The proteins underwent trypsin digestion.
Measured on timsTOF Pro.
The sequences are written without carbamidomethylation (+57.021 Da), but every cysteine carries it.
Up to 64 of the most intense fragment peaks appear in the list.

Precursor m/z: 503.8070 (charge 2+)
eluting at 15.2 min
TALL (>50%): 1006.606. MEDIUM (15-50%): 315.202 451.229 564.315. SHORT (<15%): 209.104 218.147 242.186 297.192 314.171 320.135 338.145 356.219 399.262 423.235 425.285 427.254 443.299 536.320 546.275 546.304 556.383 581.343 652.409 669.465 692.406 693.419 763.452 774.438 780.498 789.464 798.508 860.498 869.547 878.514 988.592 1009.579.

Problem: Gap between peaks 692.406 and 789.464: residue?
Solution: That is a gap of 97.058, so it matches proline (P) (residue mass 97.053).

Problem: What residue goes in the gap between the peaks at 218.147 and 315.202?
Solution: Measured gap 97.055 versus residue mass 97.053: a match to proline (P).

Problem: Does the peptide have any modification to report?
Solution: No modifications to list.

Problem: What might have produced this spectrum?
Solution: HAELLKPAK (very strong)

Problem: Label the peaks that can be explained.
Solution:
* 1006.606 = p
* 315.202 = y3
* 451.229 = b4
* 564.315 = b5
* 869.547 = y8
* 798.508 = y7
* 338.145 = b3
* 320.135 = b3-H2O
* 692.406 = b6
* 669.465 = y6
* 443.299 = y4
* 860.498 = b8
* 789.464 = b7
* 314.171 = internal AEL
* 536.320 = a5
* 427.254 = internal AELL
* 218.147 = y2
* 423.235 = a4
* 297.192 = y3-H2O
* 780.498 = y7-H2O
* 556.383 = y5
* 425.285 = y4-H2O
* 356.219 = internal ELL
* 242.186 = internal LK
* 209.104 = b2
* 546.304 = b5-H2O

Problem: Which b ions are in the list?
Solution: b2, b3, b4, b5, b6, b7 and b8.